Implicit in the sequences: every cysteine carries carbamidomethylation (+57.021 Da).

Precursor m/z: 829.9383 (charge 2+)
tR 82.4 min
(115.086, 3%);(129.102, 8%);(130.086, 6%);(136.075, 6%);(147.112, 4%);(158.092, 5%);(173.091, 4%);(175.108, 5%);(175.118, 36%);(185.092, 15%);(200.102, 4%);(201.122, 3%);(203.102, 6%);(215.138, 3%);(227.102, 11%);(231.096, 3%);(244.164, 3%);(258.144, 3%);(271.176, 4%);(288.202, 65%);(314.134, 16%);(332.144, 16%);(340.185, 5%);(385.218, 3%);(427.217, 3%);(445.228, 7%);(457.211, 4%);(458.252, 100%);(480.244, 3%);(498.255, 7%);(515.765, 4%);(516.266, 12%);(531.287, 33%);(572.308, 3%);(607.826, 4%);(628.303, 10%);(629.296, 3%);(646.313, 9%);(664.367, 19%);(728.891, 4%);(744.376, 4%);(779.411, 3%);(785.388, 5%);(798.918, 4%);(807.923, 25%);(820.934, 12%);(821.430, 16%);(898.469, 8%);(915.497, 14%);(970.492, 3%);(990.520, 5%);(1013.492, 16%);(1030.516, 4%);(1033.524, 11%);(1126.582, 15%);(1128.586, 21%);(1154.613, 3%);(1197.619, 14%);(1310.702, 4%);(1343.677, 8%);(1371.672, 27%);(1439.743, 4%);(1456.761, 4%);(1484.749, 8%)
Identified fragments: y1 +R 175.118, y2 +L 288.202, y4 +NE 531.287, y5 +D 646.313, y7 +IR 915.497, y7++ 458.252, y8 +D 1030.516, y8++ 515.765, y9++ +I 572.308, y10++ +A 607.826, y11++ +L 664.367, y12 +E 1456.761, y12++ 728.891, y13++ +T 779.411, b2 +TT 203.102, b3 +E 332.144, b4 +L 445.228, b5 +A 516.266, b7 +ID 744.376, b10 +IRD 1128.586, b12 +NE 1371.672, b13 +L 1484.749, y1-NH3 158.092, y2-NH3 271.176, y5-H2O 628.303, y6-NH3 785.388, y7-NH3 898.469, y8-NH3 1013.492, y9-NH3 1126.582, y10-NH3 1197.619, y11-NH3 1310.702, y12-NH3 1439.743, b2-H2O 185.092, b3-H2O 314.134, b4-H2O 427.217, b5-H2O 498.255, a2 175.108, a12 1343.677, prec-H2O++ 820.934, prec-NH3++ 821.430, int. TE 231.096, int. DIR 385.218
Interpretation: TTELAIDIRDNELR
Reliability: 0.99
Next best: none found
Formula: C69H119N21O26
Calculated mass: 1657.8635 Da
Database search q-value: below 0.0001
Neutral mass: 1657.862 Da

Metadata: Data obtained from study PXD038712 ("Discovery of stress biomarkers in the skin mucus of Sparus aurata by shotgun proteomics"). Sample origin: Sparus aurata. The sample: material: skin mucus; treatment: hypoxia. The digest was prepared with trypsin. Instrument used: Q Exactive.